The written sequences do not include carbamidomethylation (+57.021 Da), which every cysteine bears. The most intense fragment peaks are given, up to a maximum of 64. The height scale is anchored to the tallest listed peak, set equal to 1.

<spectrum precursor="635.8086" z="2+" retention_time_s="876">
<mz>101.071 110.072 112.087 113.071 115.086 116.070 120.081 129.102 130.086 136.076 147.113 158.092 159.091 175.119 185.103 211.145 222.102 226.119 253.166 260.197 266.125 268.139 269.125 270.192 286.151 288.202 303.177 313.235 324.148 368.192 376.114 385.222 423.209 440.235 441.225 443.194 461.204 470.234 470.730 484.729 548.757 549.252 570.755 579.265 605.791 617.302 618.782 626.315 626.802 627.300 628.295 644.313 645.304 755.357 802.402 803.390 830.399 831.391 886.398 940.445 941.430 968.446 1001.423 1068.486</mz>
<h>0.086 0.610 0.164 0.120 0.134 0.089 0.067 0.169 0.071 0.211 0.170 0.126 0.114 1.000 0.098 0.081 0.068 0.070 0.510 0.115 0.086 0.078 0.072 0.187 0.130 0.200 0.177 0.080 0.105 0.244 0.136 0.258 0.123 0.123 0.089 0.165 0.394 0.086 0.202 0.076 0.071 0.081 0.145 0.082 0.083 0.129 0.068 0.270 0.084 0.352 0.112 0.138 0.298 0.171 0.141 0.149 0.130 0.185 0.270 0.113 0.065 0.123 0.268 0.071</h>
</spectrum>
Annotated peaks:
175.119 → y1+
110.072 → imm(H)
253.166 → b2-NH3+
627.300 → precursor-NH3++
645.304 → b5+
626.315 → y4+
886.398 → y6+
1001.423 → y7+
385.222 → b3+
368.192 → b3-NH3+
270.192 → b2+
831.391 → b6+
303.177 → y2+
755.357 → y5+
112.087 → imm(R-NH3)
803.390 → a6+
570.755 → y8-NH3++
376.114 → int(DMQ[Deamidated])
286.151 → y2-NH3+
158.092 → y1-NH3+
423.209 → y3-NH3+
968.446 → b7+
440.235 → y3+
159.091 → imm(W)
940.445 → a7+
324.148 → int(WH)
266.125 → int(HQ)
101.071 → imm(Q)
626.802 → precursor-H2O++
579.265 → y8++
484.729 → b7++
548.757 → b8++
Peptide matches:
1. IRDMQ[Deamidated]WHQR, 99%
PTMs: deamidation on Q5 | Molecular formula: C54H83N19O15S | Mass error: -0.8 ppm | Protein match: Beta-crystallin B2 (Crybb2, P62696) | Protein positions: 190-198 | Measured neutral mass: 1269.603 Da

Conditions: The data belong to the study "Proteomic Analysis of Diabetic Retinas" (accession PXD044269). The sample material stems from Mus musculus. Proteins were subjected to digestion with trypsin. Recorded with HCD fragmentation (instrument: LTQ Orbitrap Velos).